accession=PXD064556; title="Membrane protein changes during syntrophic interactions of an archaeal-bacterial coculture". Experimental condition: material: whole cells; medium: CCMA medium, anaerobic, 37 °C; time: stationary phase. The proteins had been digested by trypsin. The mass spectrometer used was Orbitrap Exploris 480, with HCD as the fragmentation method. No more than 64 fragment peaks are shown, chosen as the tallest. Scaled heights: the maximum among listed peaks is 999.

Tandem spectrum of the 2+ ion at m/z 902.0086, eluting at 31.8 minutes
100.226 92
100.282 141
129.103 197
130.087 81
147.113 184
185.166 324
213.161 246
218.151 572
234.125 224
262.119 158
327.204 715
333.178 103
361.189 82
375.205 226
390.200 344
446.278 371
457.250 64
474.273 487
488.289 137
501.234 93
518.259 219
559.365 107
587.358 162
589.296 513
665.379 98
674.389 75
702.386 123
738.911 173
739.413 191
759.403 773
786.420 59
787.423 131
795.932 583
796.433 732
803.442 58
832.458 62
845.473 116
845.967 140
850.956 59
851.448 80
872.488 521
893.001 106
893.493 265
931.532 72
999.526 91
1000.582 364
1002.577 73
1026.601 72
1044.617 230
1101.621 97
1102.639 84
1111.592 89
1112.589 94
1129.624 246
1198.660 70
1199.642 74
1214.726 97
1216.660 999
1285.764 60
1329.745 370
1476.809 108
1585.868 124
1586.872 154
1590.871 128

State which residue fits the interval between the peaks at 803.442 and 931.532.
Peak-to-peak difference 128.090; matches lysine (K), residue mass 128.095.

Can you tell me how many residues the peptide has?
Residue count: 17.

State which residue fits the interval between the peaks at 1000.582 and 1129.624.
The gap is 129.042, which matches glutamate (E), residue mass 129.043.

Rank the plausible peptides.
LVNFLSEKLGIAQGDAK (confidence 0.99)

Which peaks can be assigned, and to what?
[(147.113, "y1"), (218.151, "y2"), (333.178, "y3"), (390.200, "y4"), (518.259, "y5"), (589.296, "y6"), (702.386, "y7"), (759.403, "y8"), (872.488, "y9"), (1000.582, "y10"), (1129.624, "y11"), (1216.660, "y12"), (1329.745, "y13"), (665.379, "y13++"), (1476.809, "y14"), (738.911, "y14++"), (1590.871, "y15"), (795.932, "y15++"), (845.473, "y16++"), (213.161, "b2"), (327.204, "b3"), (474.273, "b4"), (587.358, "b5"), (674.389, "b6"), (803.442, "b7"), (931.532, "b8"), (1044.617, "b9"), (1214.726, "b11"), (1285.764, "b12"), (1585.868, "b15"), (129.103, "y1-H2O"), (130.087, "y1-NH3"), (501.234, "y5-NH3"), (1112.589, "y11-NH3"), (1198.660, "y12-H2O"), (1199.642, "y12-NH3"), (787.423, "y15-NH3++"), (457.250, "b4-NH3"), (1026.601, "b9-H2O"), (185.166, "a2"), (446.278, "a4"), (559.365, "a5"), (893.001, "parent-H2O++"), (893.493, "parent-NH3++"), (234.125, "int. NF-CO"), (262.119, "int. NF"), (361.189, "int. VNF"), (375.205, "int. NFL"), (739.413, "y14++ 13C"), (796.433, "y15++ 13C"), (845.967, "y16++ 13C"), (1586.872, "b15 13C")]

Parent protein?
Carbonic anhydrase (MMP1299, Q6LXQ0, Methanococcus maripaludis), residues 21 to 37.

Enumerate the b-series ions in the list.
b2, b3, b4, b5, b6, b7, b8, b9, b11, b12 and b15.

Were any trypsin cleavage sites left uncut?
After K8; 1 in total.

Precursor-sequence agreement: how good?
The theoretical m/z is 902.0042, which gives an error of +4.9 ppm.